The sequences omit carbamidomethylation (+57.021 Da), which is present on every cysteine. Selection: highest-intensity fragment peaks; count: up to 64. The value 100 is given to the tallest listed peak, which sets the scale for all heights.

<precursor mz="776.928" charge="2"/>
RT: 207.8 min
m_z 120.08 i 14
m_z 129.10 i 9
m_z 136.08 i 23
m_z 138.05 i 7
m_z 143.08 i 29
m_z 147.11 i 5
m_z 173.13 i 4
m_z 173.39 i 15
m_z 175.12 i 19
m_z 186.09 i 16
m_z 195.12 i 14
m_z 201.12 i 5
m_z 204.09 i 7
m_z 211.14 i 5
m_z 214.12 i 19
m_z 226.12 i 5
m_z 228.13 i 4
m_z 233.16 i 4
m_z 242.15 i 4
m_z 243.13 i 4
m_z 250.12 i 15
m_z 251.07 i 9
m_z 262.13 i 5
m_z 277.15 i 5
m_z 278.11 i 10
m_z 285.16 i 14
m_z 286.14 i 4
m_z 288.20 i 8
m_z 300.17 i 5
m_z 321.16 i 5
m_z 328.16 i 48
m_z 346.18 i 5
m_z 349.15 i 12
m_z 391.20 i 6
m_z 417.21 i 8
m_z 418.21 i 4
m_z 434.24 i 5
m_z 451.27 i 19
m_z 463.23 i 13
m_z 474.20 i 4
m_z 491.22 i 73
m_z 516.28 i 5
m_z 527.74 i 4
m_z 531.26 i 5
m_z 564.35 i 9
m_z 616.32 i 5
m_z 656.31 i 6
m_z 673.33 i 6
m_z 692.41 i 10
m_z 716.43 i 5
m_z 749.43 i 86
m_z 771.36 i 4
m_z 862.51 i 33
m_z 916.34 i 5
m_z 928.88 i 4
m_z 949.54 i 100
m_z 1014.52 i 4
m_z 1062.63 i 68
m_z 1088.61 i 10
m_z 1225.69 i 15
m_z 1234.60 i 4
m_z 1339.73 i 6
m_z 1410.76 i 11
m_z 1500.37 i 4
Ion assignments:
175.12 y1 +R
288.20 y2 +L
451.27 y3 +Y
564.35 y4 +I
692.41 y5 +Q
749.43 y6 +G
862.51 y7 +I
949.54 y8 +S
1062.63 y9 +L
1225.69 y10 +Y
1339.73 y11 +N
1410.76 y12 +A
143.08 b1 +[+43.0058]-V
214.12 b2 +A
328.16 b3 +N
491.22 b4 +Y
434.24 y3-NH3
474.20 b4-NH3
673.33 b6-H2O
300.17 a3
463.23 a4
173.13 int LS-CO
186.09 int AN
201.12 int LS
242.15 int QI
250.12 int NY-CO
277.15 int YL
278.11 int NY
349.15 int ANY
391.20 int NYL
136.08 imm(Y)
Best hit: [+43.0058]-VANYLSIGQIYLR [90%]
PTMs: carbamylation on the N-terminus; Stretches of unproven order: none

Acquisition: The proteins underwent trypsin digestion. Data were collected with HCD fragmentation on Orbitrap Fusion.